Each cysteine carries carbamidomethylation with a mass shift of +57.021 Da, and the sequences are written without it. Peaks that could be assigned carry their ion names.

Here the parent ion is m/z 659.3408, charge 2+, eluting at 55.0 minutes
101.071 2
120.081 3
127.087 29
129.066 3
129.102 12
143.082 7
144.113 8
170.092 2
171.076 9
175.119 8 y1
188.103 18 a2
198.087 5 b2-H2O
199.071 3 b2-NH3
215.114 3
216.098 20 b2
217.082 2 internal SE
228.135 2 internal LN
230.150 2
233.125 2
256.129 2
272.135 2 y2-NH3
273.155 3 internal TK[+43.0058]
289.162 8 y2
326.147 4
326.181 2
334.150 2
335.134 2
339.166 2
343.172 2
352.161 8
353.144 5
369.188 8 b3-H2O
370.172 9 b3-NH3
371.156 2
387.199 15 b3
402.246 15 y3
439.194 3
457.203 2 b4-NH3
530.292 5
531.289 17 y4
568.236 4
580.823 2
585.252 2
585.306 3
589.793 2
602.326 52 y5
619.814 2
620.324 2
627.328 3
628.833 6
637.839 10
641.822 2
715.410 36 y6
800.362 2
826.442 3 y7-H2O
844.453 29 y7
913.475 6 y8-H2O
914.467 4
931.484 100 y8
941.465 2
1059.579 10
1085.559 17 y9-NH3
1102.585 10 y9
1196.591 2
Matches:
1. NTK[+43.0058]SEIAELNR [70%]
2. [+43.0058]-NTKSEIAELNR [30%]
Protein: Keratin, type II cytoskeletal 4 (KRT4, P19013) | Organism: Homo sapiens

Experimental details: The biological source of the sample is Homo sapiens. The protease used was trypsin. Fragment ions were generated by HCD.